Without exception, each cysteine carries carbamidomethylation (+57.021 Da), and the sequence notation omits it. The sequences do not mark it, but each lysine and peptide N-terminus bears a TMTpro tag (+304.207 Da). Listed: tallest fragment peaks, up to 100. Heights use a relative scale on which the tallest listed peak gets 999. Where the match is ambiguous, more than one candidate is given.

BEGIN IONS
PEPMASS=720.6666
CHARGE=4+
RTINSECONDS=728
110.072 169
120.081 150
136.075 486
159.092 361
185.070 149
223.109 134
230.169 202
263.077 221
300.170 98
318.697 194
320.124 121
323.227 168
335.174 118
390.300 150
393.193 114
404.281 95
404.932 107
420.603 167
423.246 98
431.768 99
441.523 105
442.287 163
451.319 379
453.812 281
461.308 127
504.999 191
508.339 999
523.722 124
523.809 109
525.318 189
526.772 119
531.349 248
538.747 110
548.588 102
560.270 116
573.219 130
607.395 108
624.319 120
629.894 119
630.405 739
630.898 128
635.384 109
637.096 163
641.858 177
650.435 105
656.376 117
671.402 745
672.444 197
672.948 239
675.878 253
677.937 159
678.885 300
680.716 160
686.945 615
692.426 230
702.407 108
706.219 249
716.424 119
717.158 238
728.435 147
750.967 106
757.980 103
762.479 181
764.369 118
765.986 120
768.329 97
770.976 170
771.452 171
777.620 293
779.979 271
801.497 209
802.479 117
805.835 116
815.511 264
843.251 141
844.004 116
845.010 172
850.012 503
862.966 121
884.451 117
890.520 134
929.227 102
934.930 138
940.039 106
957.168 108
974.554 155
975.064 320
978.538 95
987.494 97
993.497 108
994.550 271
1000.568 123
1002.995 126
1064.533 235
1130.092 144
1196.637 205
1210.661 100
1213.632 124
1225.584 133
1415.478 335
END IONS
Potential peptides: {"GKLPGPTLWASYSLEYGK": 0.99}
Modifications: only the fixed ones; Calculated monoisotopic mass: 2878.6415 Da; Error: -1.4 ppm; Explained intensity: 34%; Backbone bonds with an ion: 9 of 17; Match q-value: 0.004
What each peak is: 136.08 -> imm(Y) | 159.09 -> imm(W) | 451.32 -> y1 | 508.34 -> y2 | 531.35 -> b5^2 | 630.41 -> b7^2 | 671.40 -> y3 | 677.94 -> b8-H2O^2 | 686.95 -> b8^2 | 716.42 -> prec-NH3^4 | 770.98 -> b9-H2O^2 | 779.98 -> b9^2 | 815.51 -> b10^2 | 850.01 -> b11-H2O^2 | 975.06 -> b13-H2O^2 | 1000.57 -> y6

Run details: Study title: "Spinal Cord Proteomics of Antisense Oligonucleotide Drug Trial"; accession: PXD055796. Sampled organism(s): Homo sapiens. Experimental condition: run type: fraction series; material: spinal cord tissue; extract: high-pH reversed-phase peptide fraction; fraction: 43. The enzyme used for digestion was trypsin. MS2 spectra: HCD, acquired on Orbitrap Astral.